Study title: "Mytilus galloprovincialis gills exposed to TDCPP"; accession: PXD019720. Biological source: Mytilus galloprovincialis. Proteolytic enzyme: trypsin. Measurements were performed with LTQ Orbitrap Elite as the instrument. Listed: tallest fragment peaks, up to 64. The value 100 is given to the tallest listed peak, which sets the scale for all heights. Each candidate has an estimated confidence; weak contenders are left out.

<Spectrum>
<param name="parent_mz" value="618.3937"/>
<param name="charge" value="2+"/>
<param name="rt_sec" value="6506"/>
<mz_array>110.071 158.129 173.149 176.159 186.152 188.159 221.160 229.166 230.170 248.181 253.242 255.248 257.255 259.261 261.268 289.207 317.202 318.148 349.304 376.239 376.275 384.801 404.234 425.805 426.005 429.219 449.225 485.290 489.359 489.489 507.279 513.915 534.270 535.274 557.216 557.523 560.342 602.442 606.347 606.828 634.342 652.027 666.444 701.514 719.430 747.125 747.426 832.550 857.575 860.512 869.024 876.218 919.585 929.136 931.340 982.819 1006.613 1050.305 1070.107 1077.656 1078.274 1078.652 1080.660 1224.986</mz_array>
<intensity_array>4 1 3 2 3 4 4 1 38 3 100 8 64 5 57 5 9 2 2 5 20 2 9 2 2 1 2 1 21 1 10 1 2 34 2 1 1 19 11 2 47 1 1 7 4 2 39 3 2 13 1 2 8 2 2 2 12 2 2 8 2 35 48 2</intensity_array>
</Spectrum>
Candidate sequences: {"[TMT6plex]-SSMVIIK[TMT6plex]": "99%"}
Molecular formula: C50[13C]8H104N10[15N]2O14S
Matched intensity: 43%
Cleavages seen: 6 of 6
From protein: Uncharacterized protein (MGAL_10B061575, A0A8B6EA84)
Position in protein: 108-114
Taxon: Mytilus galloprovincialis
Measured neutral mass: 1234.773 Da
Order not fixed by the main ion series: none
Fragment annotation:
- 230.170: intact tag
- 289.207: a1
- 317.202: b1
- 318.148: internal SMV
- 376.239: a2
- 376.275: y1
- 404.234: b2
- 489.359: y2
- 507.279: a3
- 535.274: b3
- 602.442: y3
- 606.347: a4
- 634.342: b4
- 701.514: y4
- 719.430: a5
- 747.426: b5
- 832.550: y5
- 860.512: b6
- 919.585: y6